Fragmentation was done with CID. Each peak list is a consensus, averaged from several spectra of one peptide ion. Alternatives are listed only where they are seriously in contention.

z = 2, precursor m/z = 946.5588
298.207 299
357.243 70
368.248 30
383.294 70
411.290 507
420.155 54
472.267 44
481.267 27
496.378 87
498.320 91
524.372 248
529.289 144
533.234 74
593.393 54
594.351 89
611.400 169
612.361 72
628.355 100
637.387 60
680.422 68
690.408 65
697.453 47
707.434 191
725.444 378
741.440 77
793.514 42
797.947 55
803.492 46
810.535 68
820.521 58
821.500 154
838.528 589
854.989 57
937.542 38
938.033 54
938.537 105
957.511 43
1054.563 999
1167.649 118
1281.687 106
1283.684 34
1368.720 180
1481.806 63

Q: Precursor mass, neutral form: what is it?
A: The expression (m/z − 1.00728) × 2 evaluates to 1891.103 Da.

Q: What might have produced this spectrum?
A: AILLLSNIPSELVGDPIK
Confidence in the match: 0.99

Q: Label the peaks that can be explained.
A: {"298.207": "b3", "357.243": "y3", "383.294": "a4", "411.290": "b4", "472.267": "y4", "496.378": "a5", "524.372": "b5", "529.289": "y5", "593.393": "b6-H2O", "611.400": "b6", "628.355": "y6", "697.453": "a7", "707.434": "b7-H2O", "725.444": "b7", "741.440": "y7", "797.947": "y15^2", "810.535": "a8", "820.521": "b8-H2O", "821.500": "b8-NH3", "838.528": "b8", "937.542": "parent-H2O^2", "938.033": "parent-NH3^2", "938.537": "parent-NH3^2 iso1", "957.511": "y9", "1054.563": "y10", "1167.649": "y11", "1281.687": "y12", "1368.720": "y13", "1481.806": "y14"}

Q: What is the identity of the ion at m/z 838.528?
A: The ion at m/z 838.528 is b8, corresponding to the first 8 residues (AILLLSNI), charge 1+.

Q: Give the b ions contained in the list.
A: b3, b4, b5, b6, b7 and b8.

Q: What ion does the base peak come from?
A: Assignment for m/z 1054.563: y10, i.e. the last 10 residues (PSELVGDPIK), charge 1+.